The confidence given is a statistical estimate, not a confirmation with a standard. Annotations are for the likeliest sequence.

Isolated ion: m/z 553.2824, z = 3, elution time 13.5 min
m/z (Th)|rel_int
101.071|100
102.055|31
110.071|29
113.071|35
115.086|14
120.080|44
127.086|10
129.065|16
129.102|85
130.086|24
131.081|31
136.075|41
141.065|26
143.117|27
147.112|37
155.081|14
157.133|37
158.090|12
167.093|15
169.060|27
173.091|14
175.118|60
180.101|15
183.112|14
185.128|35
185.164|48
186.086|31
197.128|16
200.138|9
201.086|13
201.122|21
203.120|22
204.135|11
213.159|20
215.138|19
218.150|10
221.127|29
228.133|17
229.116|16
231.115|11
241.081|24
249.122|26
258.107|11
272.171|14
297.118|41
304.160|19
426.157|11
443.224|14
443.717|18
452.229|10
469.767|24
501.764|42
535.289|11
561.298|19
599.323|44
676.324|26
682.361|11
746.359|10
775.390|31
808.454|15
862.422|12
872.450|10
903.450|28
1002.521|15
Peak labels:
101.071,imm(Q)
102.055,a1
158.090,y1-NH3
169.060,b2-H2O
175.118,y1
297.118,b3-H2O
304.160,y2
426.157,b4-H2O
443.224,y7-H2O^2+
443.717,y7-NH3^2+
452.229,y7^2+
501.764,y8^2+
561.298,y4
599.323,y10-NH3^2+
676.324,y5
775.390,y6
903.450,y7
1002.521,y8
First choice: EGQEVIVQVDKEER (prob. 99%)
Modified residues: none; Formula: C69H116N20O27; Calculated mass: 1656.8319 Da; Error: -3.9 ppm; Explained intensity: 35%; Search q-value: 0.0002

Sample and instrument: Protease for the digest: trypsin. Acquisition: HCD on Q Exactive HF.